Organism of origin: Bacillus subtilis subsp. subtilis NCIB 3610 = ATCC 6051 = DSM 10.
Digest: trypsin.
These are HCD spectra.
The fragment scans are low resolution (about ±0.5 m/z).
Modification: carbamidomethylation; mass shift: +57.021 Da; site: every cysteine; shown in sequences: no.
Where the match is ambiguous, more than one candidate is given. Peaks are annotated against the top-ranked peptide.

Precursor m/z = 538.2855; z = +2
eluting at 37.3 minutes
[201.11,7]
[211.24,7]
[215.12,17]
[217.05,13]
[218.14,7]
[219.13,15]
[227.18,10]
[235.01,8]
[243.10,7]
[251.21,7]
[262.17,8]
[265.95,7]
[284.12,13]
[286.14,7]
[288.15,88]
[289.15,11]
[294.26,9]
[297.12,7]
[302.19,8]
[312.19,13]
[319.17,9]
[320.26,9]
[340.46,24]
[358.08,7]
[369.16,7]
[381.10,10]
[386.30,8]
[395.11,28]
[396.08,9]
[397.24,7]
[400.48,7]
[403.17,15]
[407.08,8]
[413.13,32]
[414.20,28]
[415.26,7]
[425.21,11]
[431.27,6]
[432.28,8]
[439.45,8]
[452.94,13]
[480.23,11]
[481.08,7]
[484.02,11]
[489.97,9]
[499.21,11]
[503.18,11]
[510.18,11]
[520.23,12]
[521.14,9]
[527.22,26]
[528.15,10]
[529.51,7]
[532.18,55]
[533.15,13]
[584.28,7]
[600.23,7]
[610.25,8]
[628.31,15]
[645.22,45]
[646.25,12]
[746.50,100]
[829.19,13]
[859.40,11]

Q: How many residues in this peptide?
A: It contains 9 residues.

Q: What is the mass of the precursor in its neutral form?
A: With 1.00728 as the proton mass, (m/z − 1.00728) × 2 = 1074.556 Da.

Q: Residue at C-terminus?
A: Arginine, written R.

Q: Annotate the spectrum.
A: y(2) +LR = 288.15, y(3) +D = 403.17, y(4) +E = 532.18, y(5) +I = 645.22, y(6) +T = 746.50, y(7) +I = 859.40, b(2) +ES = 217.05, b(4) +IT = 431.27, y(5)-NH3 = 628.31, b(3)-H2O = 312.19, b(4)-H2O = 413.13, a(3) = 302.19, y(4) iso1 = 533.15, y(5) iso1 = 646.25

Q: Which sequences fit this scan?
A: ESITIEDLR - firm

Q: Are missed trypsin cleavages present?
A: Count: 0.

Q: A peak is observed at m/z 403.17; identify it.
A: Peak at m/z 403.17, assigned y(3): the last 3 residues (DLR), charge 1+.